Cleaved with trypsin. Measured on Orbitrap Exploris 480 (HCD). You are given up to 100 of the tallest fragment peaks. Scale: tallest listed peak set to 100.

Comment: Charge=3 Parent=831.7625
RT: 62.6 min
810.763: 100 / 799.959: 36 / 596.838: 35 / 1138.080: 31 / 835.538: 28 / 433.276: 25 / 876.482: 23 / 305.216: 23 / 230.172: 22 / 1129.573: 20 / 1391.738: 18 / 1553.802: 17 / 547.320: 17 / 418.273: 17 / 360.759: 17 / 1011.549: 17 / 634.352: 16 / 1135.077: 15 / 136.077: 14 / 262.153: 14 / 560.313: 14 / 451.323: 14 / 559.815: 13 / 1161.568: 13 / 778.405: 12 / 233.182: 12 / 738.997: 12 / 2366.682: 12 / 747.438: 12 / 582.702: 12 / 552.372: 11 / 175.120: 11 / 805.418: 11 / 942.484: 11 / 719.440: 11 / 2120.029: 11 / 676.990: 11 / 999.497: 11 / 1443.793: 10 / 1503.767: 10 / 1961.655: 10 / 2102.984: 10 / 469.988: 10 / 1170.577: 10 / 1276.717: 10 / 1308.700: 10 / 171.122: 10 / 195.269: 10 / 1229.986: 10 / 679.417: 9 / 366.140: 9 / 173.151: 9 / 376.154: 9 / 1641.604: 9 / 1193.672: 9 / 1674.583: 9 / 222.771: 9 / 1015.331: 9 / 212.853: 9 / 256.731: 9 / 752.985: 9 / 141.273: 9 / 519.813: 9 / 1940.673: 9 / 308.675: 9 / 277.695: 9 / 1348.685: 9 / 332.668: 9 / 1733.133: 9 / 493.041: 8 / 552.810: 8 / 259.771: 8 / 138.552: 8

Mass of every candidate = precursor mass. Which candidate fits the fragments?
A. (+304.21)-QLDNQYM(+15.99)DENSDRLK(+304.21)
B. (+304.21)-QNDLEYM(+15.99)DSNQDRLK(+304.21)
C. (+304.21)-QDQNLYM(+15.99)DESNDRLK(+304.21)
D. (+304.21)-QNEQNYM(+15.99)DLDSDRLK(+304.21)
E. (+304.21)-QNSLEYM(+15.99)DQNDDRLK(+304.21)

(+304.21)-QNSLEYM(+15.99)DQNDDRLK(+304.21), listed as E.

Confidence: firm, 99%
Peak assignments: y(1) = 451.323 | y(3)²⁺ = 360.759 | y(4) = 835.538 | y(4)²⁺ = 418.273 | y(7)²⁺ = 596.838 | b(1) = 433.276 | b(2) = 547.320 | b(3) = 634.352 | b(4) = 747.438 | b(5) = 876.482 | y(10)-CH4SO = 1553.802 | a(4) = 719.440 | Y immonium = 136.077 | tag ion = 305.216